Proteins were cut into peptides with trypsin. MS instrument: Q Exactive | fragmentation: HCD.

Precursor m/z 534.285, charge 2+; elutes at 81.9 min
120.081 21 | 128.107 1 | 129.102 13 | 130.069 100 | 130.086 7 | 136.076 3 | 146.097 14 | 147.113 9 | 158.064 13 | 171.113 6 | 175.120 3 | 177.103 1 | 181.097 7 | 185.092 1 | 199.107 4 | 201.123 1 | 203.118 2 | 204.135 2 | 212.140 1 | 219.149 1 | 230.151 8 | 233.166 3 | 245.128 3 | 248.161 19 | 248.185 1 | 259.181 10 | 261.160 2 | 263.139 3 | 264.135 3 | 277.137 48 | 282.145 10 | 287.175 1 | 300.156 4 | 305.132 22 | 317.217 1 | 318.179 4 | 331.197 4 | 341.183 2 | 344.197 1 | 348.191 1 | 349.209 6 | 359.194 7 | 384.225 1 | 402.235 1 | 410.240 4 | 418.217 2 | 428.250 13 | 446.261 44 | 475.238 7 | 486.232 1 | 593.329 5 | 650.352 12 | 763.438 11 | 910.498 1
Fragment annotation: 147.113 (y1 +K) | 248.161 (y2 +T) | 349.209 (y3 +T) | 446.261 (y4 +P) | 593.329 (y5 +F) | 650.352 (y6 +G) | 763.438 (y7 +L) | 910.498 (y8 +F) | 158.064 (b1 +[Delta:H(2)C(2)]-M) | 305.132 (b2 +F) | 418.217 (b3 +L) | 475.238 (b4 +G) | 129.102 (y1-H2O) | 130.086 (y1-NH3) | 230.151 (y2-H2O) | 331.197 (y3-H2O) | 428.250 (y4-H2O) | 130.069 (a1) | 277.137 (a2) | 171.113 (int. LG) | 181.097 (int. PT-H2O) | 199.107 (int. PT) | 233.166 (int. FL-CO) | 245.128 (int. FP) | 261.160 (int. FL) | 282.145 (int. PTT-H2O) | 300.156 (int. PTT) | 318.179 (int. FLG) | 120.081 (imm(F))
Top candidate: [Delta:H(2)C(2)]-MFLGFPTTK - good
Intensity explained: 86% | Bonds covered: 8 of 8 | Observed mass: 1066.555 Da | Order not fixed by the main ion series: none